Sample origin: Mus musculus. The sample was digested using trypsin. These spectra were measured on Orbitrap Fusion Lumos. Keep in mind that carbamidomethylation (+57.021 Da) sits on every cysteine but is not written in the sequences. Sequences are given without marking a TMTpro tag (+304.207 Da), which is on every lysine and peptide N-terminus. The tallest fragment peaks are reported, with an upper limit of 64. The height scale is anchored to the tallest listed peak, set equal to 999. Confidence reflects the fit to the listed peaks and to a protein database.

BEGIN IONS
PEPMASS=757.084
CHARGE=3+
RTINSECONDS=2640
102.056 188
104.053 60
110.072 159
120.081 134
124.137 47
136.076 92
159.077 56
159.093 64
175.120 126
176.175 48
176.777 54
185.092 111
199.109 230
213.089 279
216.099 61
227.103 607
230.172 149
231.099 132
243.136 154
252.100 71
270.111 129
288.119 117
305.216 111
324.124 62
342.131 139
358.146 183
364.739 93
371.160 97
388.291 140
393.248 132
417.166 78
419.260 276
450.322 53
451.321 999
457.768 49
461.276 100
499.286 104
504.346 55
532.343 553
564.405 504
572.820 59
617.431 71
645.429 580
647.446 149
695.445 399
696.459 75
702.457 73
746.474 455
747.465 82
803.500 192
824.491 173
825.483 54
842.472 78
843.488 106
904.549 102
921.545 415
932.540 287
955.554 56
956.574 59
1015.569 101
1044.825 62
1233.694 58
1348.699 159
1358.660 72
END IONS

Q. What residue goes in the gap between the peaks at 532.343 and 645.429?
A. The spacing of 113.086 matches leucine or isoleucine (L/I), whose residue mass is 113.084.

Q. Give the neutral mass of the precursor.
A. M = (m/z − 1.00728) × 3 = 2268.230 Da.

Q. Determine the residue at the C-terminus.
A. That is lysine (K).

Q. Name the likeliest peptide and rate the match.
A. NLLTGETEADPEMIK - 0.99

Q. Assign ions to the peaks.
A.
ion	m/z
y1	451.321
internal PE	227.103
b3	645.429
b2	532.343
y2	564.405
b4	746.474
y5	921.545
y3	695.445
b6	932.540
internal DP	213.089
b1	419.260
internal PE-CO	199.109
b5	803.500
Imm-E	102.056
internal PEM	358.146
y4	824.491
b10	1348.699
internal DPE	342.131
internal ET	231.099
internal TGE-H2O	270.111
internal TGE	288.119
internal DP-CO	185.092
intact tag	305.216
a6	904.549
b7-H2O	1015.569
y5++	461.276
internal GETE	417.166
a3	617.431
Imm-M	104.053
internal TG	159.077
a2	504.346

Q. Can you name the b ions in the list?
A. b1, b2, b3, b4, b5, b6 and b10.